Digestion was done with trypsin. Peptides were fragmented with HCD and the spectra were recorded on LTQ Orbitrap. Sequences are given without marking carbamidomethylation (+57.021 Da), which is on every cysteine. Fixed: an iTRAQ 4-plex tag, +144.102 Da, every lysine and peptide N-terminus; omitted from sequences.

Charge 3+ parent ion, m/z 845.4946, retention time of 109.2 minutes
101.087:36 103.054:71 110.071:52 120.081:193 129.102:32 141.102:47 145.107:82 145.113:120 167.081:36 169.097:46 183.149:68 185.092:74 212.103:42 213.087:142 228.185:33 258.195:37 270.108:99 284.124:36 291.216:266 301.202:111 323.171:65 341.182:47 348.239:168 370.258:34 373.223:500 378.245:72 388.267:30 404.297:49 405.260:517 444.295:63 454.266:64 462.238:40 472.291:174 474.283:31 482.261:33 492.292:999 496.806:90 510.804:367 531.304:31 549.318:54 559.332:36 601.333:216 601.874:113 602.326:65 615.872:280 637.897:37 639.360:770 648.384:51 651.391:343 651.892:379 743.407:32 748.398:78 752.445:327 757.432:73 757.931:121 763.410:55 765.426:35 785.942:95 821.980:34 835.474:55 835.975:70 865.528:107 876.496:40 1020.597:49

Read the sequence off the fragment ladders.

Taking the precursor at m/z 845.4946 with its charge of 3+, we get a neutral mass of 2533.462 Da.

y ladder (C-terminus first), start = water + proton (19.018):
y1 291.216: +272.198 = K(+144.10)
y2 348.239: +57.023 = G
y3 405.260: +57.021 = G
y4 492.292: +87.032 = S
y5 639.360: +147.068 = F
y6 752.445: +113.085 = L/I
y7 865.528: +113.083 = L/I
Subtracting the last y ion from MH+: 1668.94 = a stretch that the mass alone does not identify

Stepping through the b ions from the N-terminus, beginning from a proton (1.007):
b1 258.195: +257.188 = L/I with the terminal +144.10
b2 373.223: +115.028 = D
b3 472.291: +99.068 = V
b4 601.333: +129.042 = E
b5 748.398: +147.065 = F
b6 1020.597: +272.199 = K(+144.10)

Joining the ladders at b 1020.597 and y 865.528: 649.35 = a stretch that the mass alone does not identify

Result: LDVEFK(649.35 Da)LLFSGGK, incomplete where a mass is shown. Mass does not tell L from I, so L stands for either.

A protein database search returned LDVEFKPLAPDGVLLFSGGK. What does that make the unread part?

The gap of 649.35 is PLAPDGV, calculated 649.344.
The peptide's calculated mass is 2533.452 Da.

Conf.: 0.99
Matched peaks:
  492.292 y4
  639.360 y5
  405.260 y3
  373.223 b2
  651.892 b9++ M+1
  510.804 b6++
  651.391 b9++
  752.445 y6
  615.872 b8++
  291.216 y1
  601.333 b4
  120.081 imm. F
  472.291 b3
  348.239 y2
  213.087 PD internal
  757.931 b11++ M+1
  865.528 y7
  270.108 PDG internal
  785.942 b12++
  748.398 b5
  185.092 PD-CO internal
  757.432 b11++
  835.975 b13++ M+1
  444.295 a3
  835.474 b13++
  549.318 EFK internal
  648.384 VEFK internal
  1020.597 b6
  141.102 AP-CO internal
  169.097 AP internal
  258.195 b1
  284.124 APD internal
  559.332 b7++
  370.258 KP internal
  482.261 PDGVL internal
  531.304 EFK-H2O internal
  474.283 y4-H2O